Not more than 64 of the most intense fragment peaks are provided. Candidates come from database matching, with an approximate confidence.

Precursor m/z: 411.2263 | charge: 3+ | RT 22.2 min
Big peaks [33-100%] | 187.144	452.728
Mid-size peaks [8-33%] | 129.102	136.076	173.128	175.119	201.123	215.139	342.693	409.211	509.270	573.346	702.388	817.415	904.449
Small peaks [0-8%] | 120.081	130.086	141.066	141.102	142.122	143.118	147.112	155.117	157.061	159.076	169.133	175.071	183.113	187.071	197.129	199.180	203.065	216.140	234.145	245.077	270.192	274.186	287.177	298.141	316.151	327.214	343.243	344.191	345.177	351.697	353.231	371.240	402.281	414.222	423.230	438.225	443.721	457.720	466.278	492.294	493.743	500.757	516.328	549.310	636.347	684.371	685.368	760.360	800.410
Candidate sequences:
  TLLSDEGNKVR (high)
Modified residues: none; Chemical formula: C51H90N16O19; Theoretical neutral mass: 1230.6568 Da; Precursor mass error: +0.2 ppm; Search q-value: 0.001; Observed mass: 1230.657 Da
Assigned peaks:
m/z 159.076: internal-EG-CO
m/z 173.128: internal-LS-CO
m/z 175.071: internal-SD-CO
m/z 175.119: y1
m/z 183.113: internal-LS-H2O
m/z 187.071: internal-EG
m/z 187.144: a2
m/z 197.129: b2-H2O
m/z 201.123: internal-LS
m/z 203.065: internal-SD
m/z 215.139: b2
m/z 245.077: internal-DE
m/z 274.186: y2
m/z 287.177: y5(2+)
m/z 298.141: internal-LSD-H2O
m/z 316.151: internal-LSD
m/z 342.693: y6-H2O(2+)
m/z 351.697: y6(2+)
m/z 402.281: y3
m/z 409.211: y7(2+)
m/z 443.721: y8-H2O(2+)
m/z 452.728: y8(2+)
m/z 500.757: y9-NH3(2+)
m/z 509.270: y9(2+)
m/z 516.328: y4
m/z 573.346: y5
m/z 684.371: y6-H2O
m/z 685.368: y6-NH3
m/z 702.388: y6
m/z 817.415: y7
m/z 904.449: y8

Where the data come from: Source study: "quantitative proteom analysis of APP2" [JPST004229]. The sample is from Arabidopsis thaliana. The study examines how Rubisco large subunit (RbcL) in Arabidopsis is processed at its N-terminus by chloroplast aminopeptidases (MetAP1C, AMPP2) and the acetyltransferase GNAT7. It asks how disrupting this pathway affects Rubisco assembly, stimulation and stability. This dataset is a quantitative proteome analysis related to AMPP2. enzyme=trypsin. Tandem mass spectra were obtained on Orbitrap Exploris 480 by means of HCD fragmentation.